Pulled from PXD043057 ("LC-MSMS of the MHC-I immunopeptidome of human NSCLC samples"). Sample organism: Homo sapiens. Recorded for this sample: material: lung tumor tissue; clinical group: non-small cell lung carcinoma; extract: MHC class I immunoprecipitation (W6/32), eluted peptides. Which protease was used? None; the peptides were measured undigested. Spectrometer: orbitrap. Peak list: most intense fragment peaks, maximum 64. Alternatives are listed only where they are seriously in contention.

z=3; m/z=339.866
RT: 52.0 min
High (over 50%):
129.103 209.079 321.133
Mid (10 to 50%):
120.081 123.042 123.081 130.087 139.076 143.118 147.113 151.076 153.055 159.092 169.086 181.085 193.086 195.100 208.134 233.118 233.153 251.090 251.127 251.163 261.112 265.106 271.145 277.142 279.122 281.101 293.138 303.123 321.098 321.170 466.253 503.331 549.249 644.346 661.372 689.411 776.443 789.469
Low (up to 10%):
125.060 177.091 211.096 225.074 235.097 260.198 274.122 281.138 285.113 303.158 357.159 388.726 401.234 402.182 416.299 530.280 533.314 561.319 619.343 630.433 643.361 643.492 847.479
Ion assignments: 147.113 (y1); 260.198 (y2); 416.299 (y3); 503.331 (y4); 689.411 (y5); 776.443 (y6); 388.726 (y6(2+)); 847.479 (y7); 129.103 (y1-H2O); 130.087 (y1-NH3); 143.118 (a2); 159.092 (imm(W))
Interpretation: AVASWSRIK
Posterior probability: 99%
Elemental formula: C46H76N14O12
Theoretical neutral mass: 1016.5767 Da
Explained intensity: 27%
Bond coverage: 7 of 8
Taxon: Homo sapiens
Observed mass: 1016.576 Da
Stretches of unproven order: A1-V2